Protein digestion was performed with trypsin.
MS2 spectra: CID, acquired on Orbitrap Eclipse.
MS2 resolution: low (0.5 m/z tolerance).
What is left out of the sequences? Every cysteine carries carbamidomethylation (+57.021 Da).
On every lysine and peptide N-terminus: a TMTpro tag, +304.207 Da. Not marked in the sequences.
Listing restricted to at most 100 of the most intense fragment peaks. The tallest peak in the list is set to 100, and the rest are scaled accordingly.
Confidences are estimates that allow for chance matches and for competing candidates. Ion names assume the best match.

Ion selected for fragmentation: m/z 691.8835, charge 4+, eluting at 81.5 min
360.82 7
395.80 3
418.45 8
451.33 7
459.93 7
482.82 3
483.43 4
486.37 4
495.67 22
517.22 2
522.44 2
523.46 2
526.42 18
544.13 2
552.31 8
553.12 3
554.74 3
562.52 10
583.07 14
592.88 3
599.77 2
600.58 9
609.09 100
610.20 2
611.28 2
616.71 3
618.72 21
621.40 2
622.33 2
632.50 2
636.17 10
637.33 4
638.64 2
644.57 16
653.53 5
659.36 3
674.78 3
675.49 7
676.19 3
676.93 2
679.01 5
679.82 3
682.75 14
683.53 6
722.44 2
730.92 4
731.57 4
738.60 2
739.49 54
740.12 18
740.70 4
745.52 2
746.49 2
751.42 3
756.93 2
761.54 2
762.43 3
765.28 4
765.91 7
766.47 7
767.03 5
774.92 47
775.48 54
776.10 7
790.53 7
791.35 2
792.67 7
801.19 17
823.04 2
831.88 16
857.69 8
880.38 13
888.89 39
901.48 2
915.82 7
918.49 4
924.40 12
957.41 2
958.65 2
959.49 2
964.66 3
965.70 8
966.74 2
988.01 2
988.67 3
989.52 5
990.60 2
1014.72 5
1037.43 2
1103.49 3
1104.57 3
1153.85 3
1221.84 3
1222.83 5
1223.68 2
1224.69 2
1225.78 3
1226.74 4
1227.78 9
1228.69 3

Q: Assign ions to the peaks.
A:
| m/z | ion |
|---|---|
| 418.45 | y4^2 |
| 451.33 | y1 |
| 526.42 | y6^2 |
| 562.52 | b2 |
| 583.07 | y7^2 |
| 609.09 | b8^2 |
| 618.72 | y8^2 |
| 644.57 | b9^2 |
| 675.49 | b3 |
| 682.75 | y9^2 |
| 739.49 | y10^2 |
| 774.92 | y11^2 |
| 790.53 | b4 |
| 791.35 | b4+i |
| 801.19 | b12^2 |
| 831.88 | y12^2 |
| 857.69 | b13^2 |
| 888.89 | y13^2 |
| 918.49 | b5 |
| 924.40 | y14^2 |
| 964.66 | y5 |
| 965.70 | b15^2 |
| 989.52 | b6 |
| 990.60 | b6+i |
| 1103.49 | b7 |

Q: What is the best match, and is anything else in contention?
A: {"EQLDQANLANQALSEDIRK": "99%"}

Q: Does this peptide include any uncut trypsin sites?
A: Cleavage was missed after R18, for a total of 1.

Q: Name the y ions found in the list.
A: y1, y4, y5, y6, y7, y8, y9, y10, y11, y12, y13 and y14.

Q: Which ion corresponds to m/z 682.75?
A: m/z 682.75 represents y9^2, namely the last 9 residues (QALSEDIRK), charge 2+.